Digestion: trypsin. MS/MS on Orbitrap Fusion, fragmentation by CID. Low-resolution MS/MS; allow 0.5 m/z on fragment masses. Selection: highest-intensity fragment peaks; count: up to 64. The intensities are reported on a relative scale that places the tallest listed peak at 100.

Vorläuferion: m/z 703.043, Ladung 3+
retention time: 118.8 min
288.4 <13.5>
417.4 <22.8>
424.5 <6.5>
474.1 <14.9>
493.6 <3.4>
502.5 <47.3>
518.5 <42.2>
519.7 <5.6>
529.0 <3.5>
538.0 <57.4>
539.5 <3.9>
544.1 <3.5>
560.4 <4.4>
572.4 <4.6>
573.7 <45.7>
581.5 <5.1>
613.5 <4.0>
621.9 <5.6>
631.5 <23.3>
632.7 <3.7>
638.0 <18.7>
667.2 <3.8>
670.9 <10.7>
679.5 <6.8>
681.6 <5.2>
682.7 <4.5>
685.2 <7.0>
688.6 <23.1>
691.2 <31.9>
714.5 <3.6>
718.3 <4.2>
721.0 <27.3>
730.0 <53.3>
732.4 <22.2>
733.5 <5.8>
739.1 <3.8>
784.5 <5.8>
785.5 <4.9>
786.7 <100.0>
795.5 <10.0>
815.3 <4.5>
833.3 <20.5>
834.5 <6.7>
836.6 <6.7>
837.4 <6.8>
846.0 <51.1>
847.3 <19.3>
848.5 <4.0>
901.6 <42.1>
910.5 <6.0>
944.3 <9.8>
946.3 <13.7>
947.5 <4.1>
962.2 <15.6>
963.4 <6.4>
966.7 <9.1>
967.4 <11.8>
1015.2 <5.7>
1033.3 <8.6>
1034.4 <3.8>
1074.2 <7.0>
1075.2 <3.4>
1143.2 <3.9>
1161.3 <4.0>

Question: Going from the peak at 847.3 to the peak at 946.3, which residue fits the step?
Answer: The observed gap, 99.0, agrees with the residue mass of valine (V), 99.1.

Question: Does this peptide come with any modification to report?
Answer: Yes. To be listed: a TMT 6/10/11-plex tag on the N-terminus.

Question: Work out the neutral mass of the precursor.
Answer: It is 2106.107 Da, since (m/z − 1.00728) × 3 gives that value.

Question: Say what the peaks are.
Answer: 288.4 = y(2), 417.4 = y(7)++ or y(3), 518.5 = y(4), 519.7 = y(4) M+1, 538.0 = b(9)++, 560.4 = b(3), 573.7 = b(10)++, 581.5 = y(11)++, 631.5 = y(5), 638.0 = b(11)++, 688.6 = b(12)++, 718.3 = b(5), 730.0 = b(13)-H2O++, 732.4 = y(6), 733.5 = y(6) M+1, 786.7 = b(14)-H2O++, 795.5 = b(14)++, 833.3 = y(7), 834.5 = y(7) M+1, 846.0 = b(15)++, 847.3 = b(6), 848.5 = b(6) M+1, 901.6 = b(16)-H2O++, 910.5 = b(16)++, 946.3 = b(7), 962.2 = y(8), 963.4 = y(8) M+1, 967.4 = b(17)++, 1033.3 = y(9), 1034.4 = y(9) M+1

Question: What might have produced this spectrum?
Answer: (tmt)-TTQSAEVGAAETTLTELR
Probability: 0.99

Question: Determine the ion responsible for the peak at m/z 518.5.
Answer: Ion: y(4). m/z: 518.5. Corresponds to the last 4 residues (TELR), charge 1+.

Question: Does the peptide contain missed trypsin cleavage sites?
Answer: None present.

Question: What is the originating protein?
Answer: Keratin, type I cytoskeletal 18 (KRT18, P05783), residues 283 to 300.

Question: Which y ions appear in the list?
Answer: y2, y4, y5, y6, y7, y8, y9 and y11.